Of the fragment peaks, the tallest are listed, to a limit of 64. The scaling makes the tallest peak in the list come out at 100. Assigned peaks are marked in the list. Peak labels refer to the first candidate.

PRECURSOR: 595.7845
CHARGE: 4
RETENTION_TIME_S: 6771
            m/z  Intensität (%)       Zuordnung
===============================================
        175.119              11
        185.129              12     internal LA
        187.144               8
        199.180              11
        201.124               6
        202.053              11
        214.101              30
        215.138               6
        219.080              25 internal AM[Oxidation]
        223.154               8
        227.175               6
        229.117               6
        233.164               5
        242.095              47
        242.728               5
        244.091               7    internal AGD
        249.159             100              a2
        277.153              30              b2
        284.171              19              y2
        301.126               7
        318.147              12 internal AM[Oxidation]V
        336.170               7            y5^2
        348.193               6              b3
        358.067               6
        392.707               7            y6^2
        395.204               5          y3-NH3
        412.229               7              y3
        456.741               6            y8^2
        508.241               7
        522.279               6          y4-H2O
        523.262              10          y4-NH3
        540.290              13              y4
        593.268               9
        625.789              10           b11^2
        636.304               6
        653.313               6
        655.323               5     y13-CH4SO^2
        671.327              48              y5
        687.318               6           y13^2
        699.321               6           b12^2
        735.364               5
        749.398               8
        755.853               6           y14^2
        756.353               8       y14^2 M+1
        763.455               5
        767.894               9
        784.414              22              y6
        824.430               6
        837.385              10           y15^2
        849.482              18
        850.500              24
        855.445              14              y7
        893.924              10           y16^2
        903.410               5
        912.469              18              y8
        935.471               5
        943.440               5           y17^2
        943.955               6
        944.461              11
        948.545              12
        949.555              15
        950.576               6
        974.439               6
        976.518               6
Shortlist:
* YLAM[Oxidation]VLYHAGDM[Oxidation]AGAIMQQHK: 99%
Modified residues: oxidation on M4 and oxidation on M12; Molecular formula: C104H162N28O30S3; Calculated mass: 2379.1174 Da; Mass error: -3.6 ppm; Measured neutral mass: 2379.109 Da; Stretches of unproven order: Y1-L2, A9-D11, H20-K21

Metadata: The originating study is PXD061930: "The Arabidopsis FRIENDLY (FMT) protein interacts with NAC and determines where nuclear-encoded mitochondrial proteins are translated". Sample origin: Arabidopsis thaliana. Conditions of this sample: material: seedlings; time: 8 days growth, 6 h biotin labelling; medium: liquid medium; extract: streptavidin-purified biotinylated proteins, on-bead trypsin digest. Digestion of the proteins employed trypsin. Data acquired on Q Exactive Plus.